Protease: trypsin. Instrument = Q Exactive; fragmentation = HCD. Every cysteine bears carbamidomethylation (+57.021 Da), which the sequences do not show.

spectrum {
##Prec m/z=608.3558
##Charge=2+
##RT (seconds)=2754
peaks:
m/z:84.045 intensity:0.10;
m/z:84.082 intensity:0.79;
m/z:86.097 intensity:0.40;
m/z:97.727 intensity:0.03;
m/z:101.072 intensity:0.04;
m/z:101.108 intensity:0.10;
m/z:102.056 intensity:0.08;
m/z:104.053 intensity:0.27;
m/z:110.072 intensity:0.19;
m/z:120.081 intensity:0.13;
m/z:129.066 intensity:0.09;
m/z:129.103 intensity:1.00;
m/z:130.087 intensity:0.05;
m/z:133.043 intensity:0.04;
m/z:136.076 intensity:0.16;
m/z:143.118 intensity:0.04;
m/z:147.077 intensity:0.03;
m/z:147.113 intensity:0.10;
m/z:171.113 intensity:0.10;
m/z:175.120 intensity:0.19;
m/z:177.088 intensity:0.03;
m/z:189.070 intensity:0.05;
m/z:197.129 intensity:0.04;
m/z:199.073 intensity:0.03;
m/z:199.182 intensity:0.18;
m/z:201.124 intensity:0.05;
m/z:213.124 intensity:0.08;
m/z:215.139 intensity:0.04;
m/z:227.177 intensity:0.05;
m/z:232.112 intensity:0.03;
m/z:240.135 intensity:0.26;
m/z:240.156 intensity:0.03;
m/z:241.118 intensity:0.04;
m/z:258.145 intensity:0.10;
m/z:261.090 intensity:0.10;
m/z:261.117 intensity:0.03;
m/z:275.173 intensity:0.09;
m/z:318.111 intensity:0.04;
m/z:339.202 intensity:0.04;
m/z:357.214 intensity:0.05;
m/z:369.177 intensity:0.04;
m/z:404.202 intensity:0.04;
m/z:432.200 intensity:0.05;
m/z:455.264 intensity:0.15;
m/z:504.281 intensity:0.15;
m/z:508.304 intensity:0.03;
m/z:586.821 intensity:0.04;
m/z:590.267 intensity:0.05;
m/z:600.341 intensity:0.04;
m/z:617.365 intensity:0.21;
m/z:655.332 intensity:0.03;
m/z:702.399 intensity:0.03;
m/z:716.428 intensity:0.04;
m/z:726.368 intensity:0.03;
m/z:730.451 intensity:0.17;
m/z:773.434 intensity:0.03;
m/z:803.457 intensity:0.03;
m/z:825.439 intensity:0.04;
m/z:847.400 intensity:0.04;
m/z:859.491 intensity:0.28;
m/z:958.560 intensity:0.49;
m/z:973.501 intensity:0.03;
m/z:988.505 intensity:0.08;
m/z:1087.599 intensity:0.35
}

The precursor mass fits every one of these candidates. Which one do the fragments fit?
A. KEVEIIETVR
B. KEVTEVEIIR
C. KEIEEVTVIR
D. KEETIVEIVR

KEVEIIETVR, option A.

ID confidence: almost certain
Peak annotations: {"84.045": "imm(E-H2O)", "84.082": "imm(K-NH3)", "86.097": "imm(L/I)", "101.108": "a1", "102.056": "imm(E)", "175.120": "y1", "240.135": "b2-H2O", "241.118": "b2-NH3", "258.145": "b2", "339.202": "b3-H2O", "357.214": "b3", "504.281": "y4", "600.341": "y5-NH3", "617.365": "y5", "730.451": "y6", "859.491": "y7", "958.560": "y8", "1087.599": "y9"}